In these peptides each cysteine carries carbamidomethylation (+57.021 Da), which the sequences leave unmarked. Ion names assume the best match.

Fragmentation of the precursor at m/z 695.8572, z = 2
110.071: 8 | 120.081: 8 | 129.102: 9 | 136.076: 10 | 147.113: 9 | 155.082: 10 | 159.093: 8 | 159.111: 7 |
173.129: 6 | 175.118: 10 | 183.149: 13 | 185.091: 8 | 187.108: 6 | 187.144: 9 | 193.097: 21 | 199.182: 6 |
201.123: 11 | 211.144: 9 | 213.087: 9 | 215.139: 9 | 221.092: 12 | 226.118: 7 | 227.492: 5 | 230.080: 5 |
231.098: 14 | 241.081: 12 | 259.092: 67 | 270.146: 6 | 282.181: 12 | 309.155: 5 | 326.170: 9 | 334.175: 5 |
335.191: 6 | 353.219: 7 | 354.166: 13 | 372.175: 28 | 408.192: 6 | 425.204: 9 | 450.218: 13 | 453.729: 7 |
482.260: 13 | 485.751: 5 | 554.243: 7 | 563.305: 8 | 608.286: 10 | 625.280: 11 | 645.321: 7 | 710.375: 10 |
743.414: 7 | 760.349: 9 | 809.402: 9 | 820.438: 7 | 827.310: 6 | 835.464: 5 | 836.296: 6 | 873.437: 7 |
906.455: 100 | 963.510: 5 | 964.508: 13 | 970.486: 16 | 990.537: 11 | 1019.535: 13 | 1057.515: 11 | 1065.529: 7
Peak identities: y1 +K at 147.113 | y3 +YD at 425.204 | y4 +E at 554.243 | y5 +A at 625.280 | y7 +LA at 809.402 | y8 +P at 906.455 | y8(2+) at 453.729 | y9 +I at 1019.535 | b2 +EE at 259.092 | b3 +I at 372.175 | y1-H2O at 129.102 | b2-H2O at 241.081 | b3-H2O at 354.166 | a2 at 231.098 | internal IP-CO at 183.149 | internal IP at 211.144 | internal PLA at 282.181 | internal PLAA at 353.219 | internal PLAAE at 482.260 | internal PLAAEY at 645.321 | imm Y at 136.076
Top candidate: EEIIPLAAEYDK (very high)
Mods: none
Molecular formula: C63H99N13O22
Calculated mass: 1389.7028 Da
Precursor mass error: -2.1 ppm
Intensity explained: 51%
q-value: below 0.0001
Taxon: Bos taurus
Order not shown by the fragments: L6-A7, Y10-D11

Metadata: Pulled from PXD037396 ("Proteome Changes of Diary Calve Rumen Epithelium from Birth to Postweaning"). In terms of species, the sample is from Bos taurus. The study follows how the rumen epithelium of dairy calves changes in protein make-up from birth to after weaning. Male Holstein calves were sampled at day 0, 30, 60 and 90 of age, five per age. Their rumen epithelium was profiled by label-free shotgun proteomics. Recorded for this sample: strain: Holstein; material: rumen epithelium. The proteins had been digested by trypsin. These are HCD spectra acquired on Q Exactive HF.